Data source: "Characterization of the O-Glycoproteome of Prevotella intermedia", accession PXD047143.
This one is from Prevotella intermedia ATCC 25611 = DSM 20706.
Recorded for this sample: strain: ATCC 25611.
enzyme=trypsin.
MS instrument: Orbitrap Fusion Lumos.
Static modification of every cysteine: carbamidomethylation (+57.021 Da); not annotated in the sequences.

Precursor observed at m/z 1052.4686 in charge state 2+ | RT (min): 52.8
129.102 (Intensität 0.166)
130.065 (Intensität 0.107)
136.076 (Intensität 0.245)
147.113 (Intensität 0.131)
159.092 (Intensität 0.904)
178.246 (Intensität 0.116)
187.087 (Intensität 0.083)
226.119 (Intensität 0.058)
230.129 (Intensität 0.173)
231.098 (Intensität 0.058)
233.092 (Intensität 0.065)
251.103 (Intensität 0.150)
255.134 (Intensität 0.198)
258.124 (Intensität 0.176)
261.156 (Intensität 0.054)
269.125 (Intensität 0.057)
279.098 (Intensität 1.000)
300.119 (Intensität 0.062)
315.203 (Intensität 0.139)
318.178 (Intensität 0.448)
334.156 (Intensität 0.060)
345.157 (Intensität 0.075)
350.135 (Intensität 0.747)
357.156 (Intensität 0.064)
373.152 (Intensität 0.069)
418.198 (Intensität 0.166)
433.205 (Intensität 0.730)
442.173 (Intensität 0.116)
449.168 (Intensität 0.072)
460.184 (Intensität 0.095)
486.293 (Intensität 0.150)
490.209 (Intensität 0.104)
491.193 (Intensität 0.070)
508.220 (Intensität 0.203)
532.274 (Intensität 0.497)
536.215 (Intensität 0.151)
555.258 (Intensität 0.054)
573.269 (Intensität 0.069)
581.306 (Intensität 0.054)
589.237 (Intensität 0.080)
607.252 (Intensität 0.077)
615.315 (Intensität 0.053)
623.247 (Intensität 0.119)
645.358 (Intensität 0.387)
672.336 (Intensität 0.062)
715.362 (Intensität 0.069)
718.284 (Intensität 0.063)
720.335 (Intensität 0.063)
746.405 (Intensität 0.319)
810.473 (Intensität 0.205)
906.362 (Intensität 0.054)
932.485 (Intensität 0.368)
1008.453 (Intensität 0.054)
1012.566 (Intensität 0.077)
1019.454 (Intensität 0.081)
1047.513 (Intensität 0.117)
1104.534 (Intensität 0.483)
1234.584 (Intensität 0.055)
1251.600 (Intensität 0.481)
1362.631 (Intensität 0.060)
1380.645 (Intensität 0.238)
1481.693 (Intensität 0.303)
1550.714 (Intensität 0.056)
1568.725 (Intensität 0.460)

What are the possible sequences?
YDAWSTEFGDWTLVDGNK - 99%

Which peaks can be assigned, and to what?
- y1-H2O+, 129.102
- Imm-Y, 136.076
- y1+, 147.113
- Imm-W, 159.092
- internal-AW-CO, 230.129
- internal-TE, 231.098
- a2+, 251.103
- internal-AW, 258.124
- y2+, 261.156
- b2+, 279.098
- y3+, 318.178
- internal-AWS, 345.157
- b3+, 350.135
- internal-DAW, 373.152
- y4+, 433.205
- internal-EFGD, 449.168
- internal-DAWS, 460.184
- a4+, 508.220
- y5+, 532.274
- b4+, 536.215
- b5+, 623.247
- y6+, 645.358
- y7+, 746.405
- y8+, 932.485
- y9+, 1047.513
- y10+, 1104.534
- y11-NH3+, 1234.584
- y11+, 1251.600
- y12-H2O+, 1362.631
- y12+, 1380.645
- y13+, 1481.693
- y14-H2O+, 1550.714
- y14+, 1568.725